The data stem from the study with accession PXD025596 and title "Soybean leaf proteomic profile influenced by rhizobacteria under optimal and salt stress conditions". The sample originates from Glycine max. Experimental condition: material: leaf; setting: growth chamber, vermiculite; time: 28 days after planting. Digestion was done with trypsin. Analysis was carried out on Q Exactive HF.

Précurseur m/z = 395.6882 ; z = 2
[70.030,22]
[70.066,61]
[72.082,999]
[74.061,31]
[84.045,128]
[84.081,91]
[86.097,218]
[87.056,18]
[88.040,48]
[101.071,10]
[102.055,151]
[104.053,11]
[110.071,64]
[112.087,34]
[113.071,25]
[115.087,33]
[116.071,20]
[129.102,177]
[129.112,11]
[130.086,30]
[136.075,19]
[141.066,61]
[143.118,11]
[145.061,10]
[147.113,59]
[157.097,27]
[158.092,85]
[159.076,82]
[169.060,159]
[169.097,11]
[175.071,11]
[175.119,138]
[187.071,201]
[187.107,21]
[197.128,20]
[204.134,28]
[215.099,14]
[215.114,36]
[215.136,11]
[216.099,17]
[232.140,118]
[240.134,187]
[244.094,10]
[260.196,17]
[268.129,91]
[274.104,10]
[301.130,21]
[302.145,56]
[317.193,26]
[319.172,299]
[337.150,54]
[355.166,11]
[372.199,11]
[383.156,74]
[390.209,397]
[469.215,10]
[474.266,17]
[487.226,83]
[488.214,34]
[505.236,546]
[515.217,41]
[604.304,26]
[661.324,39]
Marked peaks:
175.119,y1 +R
232.140,y2 +G
319.172,y3 +S
390.209,y4 +A
505.236,y5 +D
604.304,y6 +V
661.324,y7 +G
187.071,b2 +EG
158.092,y1-NH3
215.114,y2-NH3
302.145,y3-NH3
372.199,y4-H2O
487.226,y5-H2O
488.214,y5-NH3
169.060,b2-H2O
268.129,b3-H2O
383.156,b4-H2O
102.055,a1
159.076,a2
129.102,internal GV-CO
145.061,internal SG
157.097,internal GV
216.099,internal ASG
274.104,internal DAS
72.082,immonium V
84.045,immonium E-H2O
88.040,immonium D
112.087,immonium R-NH3
129.112,immonium R
Peptide: EGVDASGR
Est. probability: 99%
Competing matches: none in contention
Modifications: none | Chemical formula: C30H51N11O14 | Theoretical neutral mass: 789.3617 Da | Precursor mass error: +0.2 ppm | Intensity explained: 76% | Bond coverage: 7 of 7 | Taxon: Glycine max | Measured neutral mass: 789.362 Da | Residues the ladder does not order: none